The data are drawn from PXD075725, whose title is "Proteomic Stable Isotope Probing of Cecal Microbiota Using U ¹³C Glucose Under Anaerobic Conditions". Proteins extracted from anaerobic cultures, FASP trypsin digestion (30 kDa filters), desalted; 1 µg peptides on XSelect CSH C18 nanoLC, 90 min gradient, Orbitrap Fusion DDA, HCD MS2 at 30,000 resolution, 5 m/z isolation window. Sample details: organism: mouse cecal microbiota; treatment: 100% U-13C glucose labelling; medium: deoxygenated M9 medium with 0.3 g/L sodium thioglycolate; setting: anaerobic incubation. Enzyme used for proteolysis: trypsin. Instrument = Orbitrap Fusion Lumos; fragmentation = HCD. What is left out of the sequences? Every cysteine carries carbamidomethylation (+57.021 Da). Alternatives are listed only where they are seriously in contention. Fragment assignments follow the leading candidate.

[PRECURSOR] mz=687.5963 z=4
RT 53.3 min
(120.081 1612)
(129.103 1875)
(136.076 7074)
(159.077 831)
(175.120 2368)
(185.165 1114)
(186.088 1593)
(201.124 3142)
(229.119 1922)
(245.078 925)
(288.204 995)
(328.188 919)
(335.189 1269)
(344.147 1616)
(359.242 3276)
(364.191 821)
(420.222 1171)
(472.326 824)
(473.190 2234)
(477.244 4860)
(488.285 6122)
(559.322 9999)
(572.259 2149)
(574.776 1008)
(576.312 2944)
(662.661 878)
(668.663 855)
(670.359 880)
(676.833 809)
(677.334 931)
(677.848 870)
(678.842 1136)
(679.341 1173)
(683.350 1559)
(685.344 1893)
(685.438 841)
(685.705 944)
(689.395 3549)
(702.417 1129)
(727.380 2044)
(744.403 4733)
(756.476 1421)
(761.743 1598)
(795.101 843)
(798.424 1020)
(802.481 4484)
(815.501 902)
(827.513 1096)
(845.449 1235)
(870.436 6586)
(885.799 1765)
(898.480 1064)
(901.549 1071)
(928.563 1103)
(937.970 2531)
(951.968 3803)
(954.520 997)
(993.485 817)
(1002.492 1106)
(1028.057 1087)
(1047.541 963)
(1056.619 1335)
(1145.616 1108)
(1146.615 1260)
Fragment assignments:
| m/z | ion |
|---|---|
| 175.120 | y1 |
| 288.204 | y2 |
| 359.242 | y3 |
| 488.285 | y4 |
| 559.322 | y5 |
| 744.403 | y7 |
| 845.449 | y8 |
| 229.119 | b2 |
| 328.188 | b3 |
| 1047.541 | b9 |
| 1146.615 | b10 |
| 870.436 | b17++ |
| 951.968 | b18++ |
| 1002.492 | b19++ |
| 668.663 | b19+++ |
| 670.359 | y6-NH3 |
| 335.189 | y6-H2O++ |
| 364.191 | y7-NH3++ |
| 993.485 | b19-H2O++ |
| 201.124 | a2 |
| 159.077 | internal TG |
| 186.088 | internal GQ |
| 136.076 | immonium Y |
Proposed sequence: LDVAEKYDIVAHVDGGGYTGQAEALR [confident]
PTMs: none; Monoisotopic mass: 2746.3562 Da; Precursor mass error: -0.0 ppm; Intensity explained: 50%; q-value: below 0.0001; Precursor neutral mass: 2746.356 Da; Residues whose order the peaks leave open: L1-D2, A4-I9, A11-G17, G20-Q21
Another precursor seems to contribute: DIDEVILVGGSTR [z=2] - b3 344.147, y4 420.222, b4 473.190, y5 477.244, b5 572.259, y6 576.312, b6 685.344, y7 689.395, b7 798.424, y8 802.481, y9 901.549, b9 954.520, y11 1145.616